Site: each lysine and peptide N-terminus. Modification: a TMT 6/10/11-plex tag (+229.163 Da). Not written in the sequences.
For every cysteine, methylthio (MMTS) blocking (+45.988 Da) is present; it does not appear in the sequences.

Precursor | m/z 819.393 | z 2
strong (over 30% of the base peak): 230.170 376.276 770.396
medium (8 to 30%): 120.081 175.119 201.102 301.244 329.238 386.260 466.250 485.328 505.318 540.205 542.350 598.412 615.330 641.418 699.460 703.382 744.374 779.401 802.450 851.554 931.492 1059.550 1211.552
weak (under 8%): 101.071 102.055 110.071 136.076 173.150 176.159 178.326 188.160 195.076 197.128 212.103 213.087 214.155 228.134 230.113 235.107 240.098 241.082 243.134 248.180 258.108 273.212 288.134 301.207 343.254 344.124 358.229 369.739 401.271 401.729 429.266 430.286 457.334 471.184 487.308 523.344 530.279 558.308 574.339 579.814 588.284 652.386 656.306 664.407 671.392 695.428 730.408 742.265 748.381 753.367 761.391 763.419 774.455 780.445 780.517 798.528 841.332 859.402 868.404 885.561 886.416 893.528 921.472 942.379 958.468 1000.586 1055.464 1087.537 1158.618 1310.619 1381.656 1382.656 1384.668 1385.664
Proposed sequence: VGVLTVSDS(ph)CFR
Confidence: 90%
Modifications: phosphorylation on S9
Molecular formula: C64[13C]4H114N16[15N]O23PS2
Cleavages seen: 10 of 11
Species: Mus musculus
Precursor neutral mass: 1636.771 Da
Stretches of unproven order: C10-F11
Marked peaks:
770.396 precursor-H3PO4++
230.170 cleaved tag
120.081 immonium F
1211.552 y11-H3PO4
485.328 b3
329.238 b1
540.205 y4-H3PO4
301.244 a1
386.260 b2
175.119 y1
699.460 b5
598.412 b4
1055.464 y9-H3PO4
457.334 a3
798.528 b6
942.379 y8-H3PO4
1000.586 b8
742.265 y6-H3PO4
885.561 b7
471.184 y3
780.517 b6-H2O
841.332 y7-H3PO4

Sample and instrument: Source species: Mus musculus. Experimental condition: strain: C57BL/6J; material: quadriceps muscle; extract: TiO2 phosphopeptide enrichment (acetyl-lysine flow-through); sex: male; mixed groups: young, aged, aged + Corylin, pooled reference. For digestion, trypsin was used. The instrument used was Orbitrap Fusion Lumos.